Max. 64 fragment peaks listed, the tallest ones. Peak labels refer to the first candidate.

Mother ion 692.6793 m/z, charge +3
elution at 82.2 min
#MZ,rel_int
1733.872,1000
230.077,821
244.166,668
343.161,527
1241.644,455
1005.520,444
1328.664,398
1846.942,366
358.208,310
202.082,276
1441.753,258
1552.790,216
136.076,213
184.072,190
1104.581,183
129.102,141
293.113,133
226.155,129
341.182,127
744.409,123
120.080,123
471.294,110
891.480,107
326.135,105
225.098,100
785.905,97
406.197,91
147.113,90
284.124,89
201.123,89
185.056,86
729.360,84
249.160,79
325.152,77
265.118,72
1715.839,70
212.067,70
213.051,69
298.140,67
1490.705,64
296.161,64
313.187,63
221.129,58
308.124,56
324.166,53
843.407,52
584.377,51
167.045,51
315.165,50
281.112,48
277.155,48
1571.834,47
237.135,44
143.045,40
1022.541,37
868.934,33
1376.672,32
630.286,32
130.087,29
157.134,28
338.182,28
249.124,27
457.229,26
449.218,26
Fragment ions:
imm(F)	120.080
y1-H2O	129.102
y1-NH3	130.087
imm(Y)	136.076
y1	147.113
internal LS	201.123
a2	202.082
b2-H2O	212.067
b2-NH3	213.051
internal SH	225.098
y2-H2O	226.155
b2	230.077
internal HV	237.135
y2	244.166
internal IY-CO	249.160
internal YE-CO	265.118
internal IY	277.155
internal YE	293.113
a3	315.165
internal SHV	324.166
b3-H2O	325.152
b3-NH3	326.135
internal LSH	338.182
y3-NH3	341.182
b3	343.161
y3	358.208
internal IYE	406.197
y4	471.294
y5	584.377
y6	744.409
y13(2+)	785.905
y7	891.480
y8	1005.520
y9	1104.581
y10	1241.644
y11	1328.664
y12	1441.753
y13-H2O	1552.790
y14-H2O	1715.839
y14	1733.872
y15	1846.942
Best candidate: NDIYELSHVNFC[+57.0215]LLNPK
Confidence: almost certain, 99%
Modified residues: carbamidomethylation on C12
Calculated monoisotopic mass: 2075.0146 Da
Backbone bonds with an ion: 15 of 16
Protein: Rhoptry-associated protein 1 (PF3D7_1410400, Q8ILZ1)
Order taken from the database: N1-D2

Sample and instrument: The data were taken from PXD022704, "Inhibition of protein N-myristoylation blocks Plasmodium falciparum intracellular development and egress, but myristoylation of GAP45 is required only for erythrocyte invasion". Material from Plasmodium falciparum 3D7 was analysed. Conditions of this sample: strain: 3D7; material: schizont-stage parasites (saponin-lysed infected erythrocytes); treatment: vehicle (DMSO); time: 11 hours labelling, 34 to 45 hours post-invasion; medium: RPMI 1640 with Albumax II; extract: YnMyr-labelled proteins, neutravidin enriched. The peptides result from digestion with trypsin. Source instrument: Q Exactive.